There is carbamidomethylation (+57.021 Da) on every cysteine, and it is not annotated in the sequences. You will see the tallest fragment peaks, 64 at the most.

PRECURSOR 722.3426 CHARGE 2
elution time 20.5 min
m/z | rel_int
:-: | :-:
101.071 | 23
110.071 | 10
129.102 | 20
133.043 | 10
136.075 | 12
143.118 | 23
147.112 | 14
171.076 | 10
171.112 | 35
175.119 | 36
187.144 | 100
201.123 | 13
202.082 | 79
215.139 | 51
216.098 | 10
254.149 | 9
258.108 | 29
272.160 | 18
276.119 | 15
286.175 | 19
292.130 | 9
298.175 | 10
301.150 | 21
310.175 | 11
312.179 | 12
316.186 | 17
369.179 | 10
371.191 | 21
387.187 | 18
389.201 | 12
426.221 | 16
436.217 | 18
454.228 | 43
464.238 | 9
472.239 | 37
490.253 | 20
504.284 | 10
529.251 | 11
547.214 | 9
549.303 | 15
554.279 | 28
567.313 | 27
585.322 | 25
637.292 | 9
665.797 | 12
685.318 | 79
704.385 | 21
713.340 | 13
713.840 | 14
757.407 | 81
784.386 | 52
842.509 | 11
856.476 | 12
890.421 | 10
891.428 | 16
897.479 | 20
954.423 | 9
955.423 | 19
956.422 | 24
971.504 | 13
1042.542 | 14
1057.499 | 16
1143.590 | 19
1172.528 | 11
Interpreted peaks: 175.119 y1+, 312.179 y2+, 426.221 y3+, 554.279 y4+, 685.318 y5+, 784.386 y6+, 897.479 y7+, 1057.499 y8+, 529.251 y8++, 1172.528 y9+, 637.292 y10++, 665.797 y11++, 171.112 b2+, 272.160 b3+, 387.187 b4+, 547.214 b5+, 254.149 b3-H2O+, 369.179 b4-H2O+, 143.118 a2+, 713.340 precursor-H2O++, 101.071 Q immonium, 110.071 H immonium, 133.043 C(cam) immonium, 713.840 precursor-H2O++ 13C
Sequence: LGTDCLVMQNHR
Certainty: high, 99%
Modified residues: only the fixed ones
Molecular formula: C58H98N20O19S2
Calculated monoisotopic mass: 1442.6759 Da
Intensity explained: 35%
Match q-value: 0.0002
Precursor neutral mass: 1442.671 Da

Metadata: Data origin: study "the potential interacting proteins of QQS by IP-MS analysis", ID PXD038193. The sample analysed here came from Arabidopsis thaliana. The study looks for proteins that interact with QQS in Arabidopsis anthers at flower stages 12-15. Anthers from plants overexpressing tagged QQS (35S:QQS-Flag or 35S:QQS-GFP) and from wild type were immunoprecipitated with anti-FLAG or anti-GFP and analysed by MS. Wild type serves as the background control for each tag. Protease for the digest: trypsin. Instrument: LTQ; fragmentation: HCD.